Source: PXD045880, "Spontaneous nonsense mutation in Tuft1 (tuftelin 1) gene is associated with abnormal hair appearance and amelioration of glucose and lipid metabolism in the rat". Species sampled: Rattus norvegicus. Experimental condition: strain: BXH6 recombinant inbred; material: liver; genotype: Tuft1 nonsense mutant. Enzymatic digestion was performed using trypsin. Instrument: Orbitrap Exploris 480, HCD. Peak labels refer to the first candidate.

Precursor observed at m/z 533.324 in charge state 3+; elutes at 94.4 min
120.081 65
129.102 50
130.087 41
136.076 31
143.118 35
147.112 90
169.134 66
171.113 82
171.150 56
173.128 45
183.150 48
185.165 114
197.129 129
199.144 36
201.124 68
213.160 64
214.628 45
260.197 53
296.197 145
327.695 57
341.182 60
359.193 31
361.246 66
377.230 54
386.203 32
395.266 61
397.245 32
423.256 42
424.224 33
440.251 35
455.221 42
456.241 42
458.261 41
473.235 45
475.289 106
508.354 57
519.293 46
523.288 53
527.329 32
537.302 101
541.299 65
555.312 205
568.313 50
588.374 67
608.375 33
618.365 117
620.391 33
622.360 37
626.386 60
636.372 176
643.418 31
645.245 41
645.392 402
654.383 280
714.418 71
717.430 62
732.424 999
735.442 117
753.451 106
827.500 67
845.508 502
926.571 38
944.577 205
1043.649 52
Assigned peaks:
y1+: 147.112
y2+: 260.197
y3+: 361.246
y4+: 475.289
y5+: 588.374
y6+: 645.392
y7+: 732.424
y8+: 845.508
y8++: 423.256
y9+: 944.577
y10+: 1043.649
y12++: 620.391
y14++: 714.418
b2+: 171.113
b4+: 359.193
b5+: 456.241
b6+: 555.312
b7+: 654.383
b8+: 753.451
y1-H2O+: 129.102
y1-NH3+: 130.087
y4-NH3+: 458.261
y8-H2O+: 827.500
y9-H2O+: 926.571
b4-H2O+: 341.182
b6-H2O+: 537.302
b7-H2O+: 636.372
b8-H2O+: 735.442
a2+: 143.118
a7+: 626.386
internal-PV-CO: 169.134
internal-VV-CO: 171.150
internal-LS-CO: 173.128
internal-VL-CO: 185.165
internal-PV: 197.129
internal-VV: 199.144
internal-LS: 201.124
internal-VL: 213.160
internal-PVV: 296.197
internal-GLNT: 386.203
internal-PVVV: 395.266
internal-TPVV: 397.245
Matches:
- IGSTPVVVLSGLNTIK [99%]
Monoisotopic mass: 1596.9451 Da
Precursor neutral mass: 1596.950 Da
Order taken from the database: I1-G2, S3-T4